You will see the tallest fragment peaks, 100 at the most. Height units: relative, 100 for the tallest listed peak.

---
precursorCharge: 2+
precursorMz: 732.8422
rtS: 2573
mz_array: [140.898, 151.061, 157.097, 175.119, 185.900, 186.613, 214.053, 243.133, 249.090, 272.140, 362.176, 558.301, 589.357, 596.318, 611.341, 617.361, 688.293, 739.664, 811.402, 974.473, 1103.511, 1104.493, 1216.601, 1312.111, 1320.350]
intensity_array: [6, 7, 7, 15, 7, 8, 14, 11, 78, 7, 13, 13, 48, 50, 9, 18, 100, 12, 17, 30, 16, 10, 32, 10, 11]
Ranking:
  TM(+15.99)IEYSQPNTHK - 90%
Precursor mass error: -1.1 ppm; Share of listed intensity explained: 45%; Cleavages seen: 5 of 11; Source protein: Arginine--tRNA ligase (argS, Q6MLI2); Location: 120-131; Precursor neutral mass: 1463.670 Da; Order not shown by the fragments: T1-M2, S6-Q7, P8-K12
Assigned peaks: 243.133 int IE; 249.090 b2; 362.176 b3; 596.318 y5; 811.402 y7; 974.473 y8; 1103.511 y9; 1216.601 y10

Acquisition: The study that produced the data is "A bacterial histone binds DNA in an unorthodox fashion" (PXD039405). enzyme=trypsin. Precursors were fragmented using HCD.